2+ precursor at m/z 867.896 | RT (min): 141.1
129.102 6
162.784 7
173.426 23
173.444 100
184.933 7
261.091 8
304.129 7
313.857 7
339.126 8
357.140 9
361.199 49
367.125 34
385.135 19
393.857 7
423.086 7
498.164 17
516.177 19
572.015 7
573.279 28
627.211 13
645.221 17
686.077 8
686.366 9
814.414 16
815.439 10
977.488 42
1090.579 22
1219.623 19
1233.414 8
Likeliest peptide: EN(-17.03)GTMEIYQLPDWR [0.70] / none of these [0.30]
Measured neutral mass: 1733.777 Da
Annotation: y2 (361.199) | y7 (977.488) | b4-H2O (367.125) | y4 (573.279) | y8 (1090.579) | b4 (385.135) | b5 (516.177) | y9 (1219.623) | b5-H2O (498.164) | b6 (645.221) | y6 (814.414) | b6-H2O (627.211) | a4 (357.140) | y5 (686.366) | internal ME (261.091)

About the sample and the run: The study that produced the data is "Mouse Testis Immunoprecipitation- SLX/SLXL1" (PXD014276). Sample from Mus musculus. Testis lysate IP with SLX/SLXL1 antibody on protein A Dynabeads, on-bead trypsin digestion, C18 desalting, nano LC (C18 50 cm, 180 min gradient), Orbitrap Fusion, data-dependent CID. Experimental condition: material: testis lysate; treatment: SLX/SLXL1 antibody immunoprecipitation. Protease: trypsin. Fragmentation by HCD.